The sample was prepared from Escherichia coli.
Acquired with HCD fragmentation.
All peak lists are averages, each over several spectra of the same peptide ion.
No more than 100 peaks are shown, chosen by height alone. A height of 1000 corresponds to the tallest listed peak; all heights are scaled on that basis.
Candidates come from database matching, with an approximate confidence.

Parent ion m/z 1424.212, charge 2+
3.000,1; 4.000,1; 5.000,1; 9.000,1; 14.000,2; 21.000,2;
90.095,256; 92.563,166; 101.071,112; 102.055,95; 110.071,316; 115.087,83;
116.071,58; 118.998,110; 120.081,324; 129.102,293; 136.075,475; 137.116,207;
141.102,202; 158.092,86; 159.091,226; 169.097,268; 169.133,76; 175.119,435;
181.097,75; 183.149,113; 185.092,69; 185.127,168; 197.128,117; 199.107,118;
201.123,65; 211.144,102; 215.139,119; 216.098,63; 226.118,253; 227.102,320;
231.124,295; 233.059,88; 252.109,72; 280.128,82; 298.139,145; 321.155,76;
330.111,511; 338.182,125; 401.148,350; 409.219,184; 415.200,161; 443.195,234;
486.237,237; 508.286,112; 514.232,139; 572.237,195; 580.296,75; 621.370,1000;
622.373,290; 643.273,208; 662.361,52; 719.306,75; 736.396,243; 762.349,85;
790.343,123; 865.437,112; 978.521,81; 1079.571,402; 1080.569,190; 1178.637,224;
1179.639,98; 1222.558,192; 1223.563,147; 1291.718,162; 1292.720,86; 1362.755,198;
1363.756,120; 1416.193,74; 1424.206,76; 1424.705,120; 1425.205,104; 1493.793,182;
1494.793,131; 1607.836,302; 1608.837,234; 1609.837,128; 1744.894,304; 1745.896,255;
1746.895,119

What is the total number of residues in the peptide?
Length: 25 residues.

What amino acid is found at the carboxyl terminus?
Arginine, symbol R.

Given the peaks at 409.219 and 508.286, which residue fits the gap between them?
The interval measures 99.067 and matches valine (V), residue mass 99.068.

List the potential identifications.
APECIEFANKHNMALVTIEDLVAYR
Est. probability: 0.99

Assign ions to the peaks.
175.12  y1
338.18  y2
409.22  y3
508.29  y4
621.37  y5
736.40  y6
865.44  y7
978.52  y8
1079.57  y9
1178.64  y10
1291.72  y11
1362.76  y12
1493.79  y13
1607.84  y14
1744.89  y15
169.10  b2
298.14  b3
401.15  b4
514.23  b5
643.27  b6
790.34  b7
158.09  y1-NH3
321.16  y2-NH3
280.13  b3-H2O
1222.56  b11-H2O
141.10  a2
486.24  a5
762.35  a7
1424.21  precursor++
185.13  internal-AL
197.13  internal-TI-H2O
199.11  internal-PE-CO
201.12  internal-VT
215.14  internal-TI
227.10  internal-PE
233.06  internal-EC
252.11  internal-HN
330.11  internal-PEC
443.20  internal-PECI
572.24  internal-PECIE
719.31  internal-PECIEF
102.06  imm(E)
110.07  imm(H)
120.08  imm(F)
136.08  imm(Y)
622.37  y5 iso1
1080.57  y9 iso1
1179.64  y10 iso1
1223.56  b11-H2O iso1
1292.72  y11 iso1
1363.76  y12 iso1
1424.71  precursor++ iso1
1425.21  precursor++ iso2
1494.79  y13 iso1
1608.84  y14 iso1
1609.84  y14 iso2
1745.90  y15 iso1
1746.90  y15 iso2

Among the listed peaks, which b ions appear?
b2, b3, b4, b5, b6 and b7.

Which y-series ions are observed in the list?
y1, y2, y3, y4, y5, y6, y7, y8, y9, y10, y11, y12, y13, y14 and y15.

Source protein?
3,4-dihydroxy-2-butanone 4-phosphate synthase (ribB, P0A7J0), residues 185 to 209.